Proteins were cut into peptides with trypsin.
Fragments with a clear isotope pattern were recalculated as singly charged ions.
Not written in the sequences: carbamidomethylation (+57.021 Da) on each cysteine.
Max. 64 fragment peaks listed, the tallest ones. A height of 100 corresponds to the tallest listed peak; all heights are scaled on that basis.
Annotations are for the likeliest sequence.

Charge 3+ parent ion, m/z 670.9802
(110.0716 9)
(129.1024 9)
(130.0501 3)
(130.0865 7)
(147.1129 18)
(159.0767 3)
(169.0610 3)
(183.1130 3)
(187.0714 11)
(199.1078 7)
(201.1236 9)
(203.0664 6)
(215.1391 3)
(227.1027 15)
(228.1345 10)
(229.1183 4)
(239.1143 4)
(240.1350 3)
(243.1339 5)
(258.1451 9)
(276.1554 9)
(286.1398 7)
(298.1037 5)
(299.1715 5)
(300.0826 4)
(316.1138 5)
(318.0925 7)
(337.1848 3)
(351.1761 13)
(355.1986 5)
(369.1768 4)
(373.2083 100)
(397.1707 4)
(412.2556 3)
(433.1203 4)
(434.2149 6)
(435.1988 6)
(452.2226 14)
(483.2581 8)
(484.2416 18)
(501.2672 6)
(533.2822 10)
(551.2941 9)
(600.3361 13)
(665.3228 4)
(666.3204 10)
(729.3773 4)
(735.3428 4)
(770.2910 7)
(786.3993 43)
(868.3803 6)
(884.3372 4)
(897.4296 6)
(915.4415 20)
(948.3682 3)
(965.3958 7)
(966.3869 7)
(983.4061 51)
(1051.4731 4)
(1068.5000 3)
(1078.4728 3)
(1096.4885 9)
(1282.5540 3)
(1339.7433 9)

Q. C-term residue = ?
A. Lysine [K].

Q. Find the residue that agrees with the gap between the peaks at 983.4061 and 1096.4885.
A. Spacing 113.0824 -> leucine or isoleucine (L/I), residue mass 113.0841.

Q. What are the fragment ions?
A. 147.1129 is y1, 276.1554 is y2, 373.2083 is y3, 501.2672 is y4, 600.3361 is y5, 729.3773 is y6, 786.3993 is y7, 915.4415 is y8, 351.1761 is b3, 452.2226 is b4, 551.2941 is b5, 666.3204 is b6, 868.3803 is b8, 983.4061 is b9, 1096.4885 is b10, 1282.5540 is b12, 129.1024 is y1-H2O, 130.0865 is y1-NH3, 258.1451 is y2-H2O, 355.1986 is y3-H2O, 483.2581 is y4-H2O, 484.2416 is y4-NH3, 897.4296 is y8-H2O, 434.2149 is b4-H2O, 435.1988 is b4-NH3, 533.2822 is b5-H2O, 735.3428 is b7-H2O, 965.3958 is b9-H2O, 966.3869 is b9-NH3, 1078.4728 is b10-H2O, 1068.5000 is a10, 159.0767 is int. EG-CO, 169.0610 is int. EG-H2O, 183.1130 is int. TV-H2O, 187.0714 is int. EG, 199.1078 is int. PE-CO, 201.1236 is int. TV, 203.0664 is int. DS, 215.1391 is int. LE-CO, 227.1027 is int. PE, 228.1345 is int. VQ, 229.1183 is int. DL, 239.1143 is int. HT, 243.1339 is int. LE, 286.1398 is int. GEV, 298.1037 is int. EGE-H2O, 300.0826 is int. DSD-H2O, 316.1138 is int. EGE, 318.0925 is int. DSD, 433.1203 is int. DSDD, 110.0716 is imm(H)

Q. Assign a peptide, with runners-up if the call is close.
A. VNHTVDSDDLEGEVQPEK, 0.99

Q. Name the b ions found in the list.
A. b3, b4, b5, b6, b8, b9, b10 and b12.

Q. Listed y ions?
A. y1, y2, y3, y4, y5, y6, y7 and y8.